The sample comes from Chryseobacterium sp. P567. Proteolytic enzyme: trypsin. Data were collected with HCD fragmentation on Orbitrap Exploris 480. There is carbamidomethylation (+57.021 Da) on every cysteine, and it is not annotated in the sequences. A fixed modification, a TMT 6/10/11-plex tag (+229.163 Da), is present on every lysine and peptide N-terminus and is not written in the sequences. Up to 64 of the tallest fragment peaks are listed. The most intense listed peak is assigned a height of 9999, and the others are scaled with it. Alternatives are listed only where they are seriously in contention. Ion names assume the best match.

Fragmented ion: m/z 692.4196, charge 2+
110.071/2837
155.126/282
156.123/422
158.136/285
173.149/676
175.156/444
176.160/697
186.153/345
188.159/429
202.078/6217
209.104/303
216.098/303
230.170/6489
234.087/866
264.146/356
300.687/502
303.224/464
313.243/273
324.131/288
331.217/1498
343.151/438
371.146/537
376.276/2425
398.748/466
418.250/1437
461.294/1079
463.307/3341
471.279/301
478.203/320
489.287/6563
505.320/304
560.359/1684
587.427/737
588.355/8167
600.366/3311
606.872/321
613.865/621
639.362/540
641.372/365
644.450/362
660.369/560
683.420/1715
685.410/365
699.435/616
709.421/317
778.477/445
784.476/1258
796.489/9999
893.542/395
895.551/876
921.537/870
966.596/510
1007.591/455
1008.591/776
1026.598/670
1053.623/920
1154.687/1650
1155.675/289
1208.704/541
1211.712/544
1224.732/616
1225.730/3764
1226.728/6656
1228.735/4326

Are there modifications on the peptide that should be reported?
No, none to report.

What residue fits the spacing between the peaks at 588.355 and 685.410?
The separation is 97.055, consistent with proline (P) at residue mass 97.053.

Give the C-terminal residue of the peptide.
K (lysine).

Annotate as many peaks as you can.
376.276: y1, 463.307: y2, 600.366: y3, 699.435: y4, 796.489: y5, 398.748: y5++, 895.551: y6, 966.596: y7, 1053.623: y8, 331.217: b1, 418.250: b2, 489.287: b3, 588.355: b4, 685.410: b5, 784.476: b6, 921.537: b7, 778.477: y5-H2O, 471.279: b3-H2O, 303.224: a1, 461.294: a3, 560.359: a4, 893.542: a7, 683.420: precursor-H2O++, 110.071: imm(H), 230.170: tag ion

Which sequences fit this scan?
TSAVPVHSK
Confidence in the match: 99%
Next best: none close

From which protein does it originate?
Pirin family protein (EU348_15325, A0A411DQ71, Chryseobacterium indologenes), residues 165 to 173.